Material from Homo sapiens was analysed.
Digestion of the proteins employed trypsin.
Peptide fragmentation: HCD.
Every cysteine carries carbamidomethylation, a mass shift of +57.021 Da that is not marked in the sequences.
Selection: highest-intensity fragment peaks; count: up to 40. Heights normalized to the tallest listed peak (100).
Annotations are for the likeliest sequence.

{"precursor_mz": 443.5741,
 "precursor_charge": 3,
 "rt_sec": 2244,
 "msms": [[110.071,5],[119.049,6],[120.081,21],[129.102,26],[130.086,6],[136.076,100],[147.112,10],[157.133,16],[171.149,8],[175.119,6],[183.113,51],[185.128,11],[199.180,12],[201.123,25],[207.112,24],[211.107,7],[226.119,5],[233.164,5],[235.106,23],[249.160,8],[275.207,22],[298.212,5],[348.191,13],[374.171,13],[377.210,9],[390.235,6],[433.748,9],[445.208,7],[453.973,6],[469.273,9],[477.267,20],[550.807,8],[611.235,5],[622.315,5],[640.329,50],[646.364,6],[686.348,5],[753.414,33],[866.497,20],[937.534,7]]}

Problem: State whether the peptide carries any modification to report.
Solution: Negative.

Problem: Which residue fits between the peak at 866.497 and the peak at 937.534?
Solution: A residue mass of 71.037, that of alanine (A), matches the observed gap of 71.037.

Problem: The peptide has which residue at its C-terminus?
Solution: K (lysine).

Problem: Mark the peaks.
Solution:
| m/z | ion |
|---|---|
| 147.112 | y1 |
| 275.207 | y2 |
| 390.235 | y3 |
| 477.267 | y4 |
| 640.329 | y5 |
| 753.414 | y6 |
| 377.210 | y6++ |
| 866.497 | y7 |
| 433.748 | y7++ |
| 937.534 | y8 |
| 469.273 | y8++ |
| 550.807 | y9++ |
| 129.102 | y1-H2O |
| 130.086 | y1-NH3 |
| 622.315 | y5-H2O |
| 211.107 | b2-H2O |
| 374.171 | b3-H2O |
| 445.208 | b4-H2O |
| 201.123 | a2 |
| 157.133 | int(AL-CO) |
| 185.128 | int(AL) |
| 207.112 | int(YA-CO) |
| 235.106 | int(YA) |
| 298.212 | int(ALL) |
| 348.191 | int(YAL) |
| 136.076 | immonium Y |

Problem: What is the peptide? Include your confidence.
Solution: EVYALLYSDKK
Estimated confidence: 99%

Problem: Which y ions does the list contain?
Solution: y1, y2, y3, y4, y5, y6, y7, y8 and y9.

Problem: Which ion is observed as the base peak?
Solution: The identity of the m/z 136.076 peak is immonium Y: the immonium ion of tyrosine.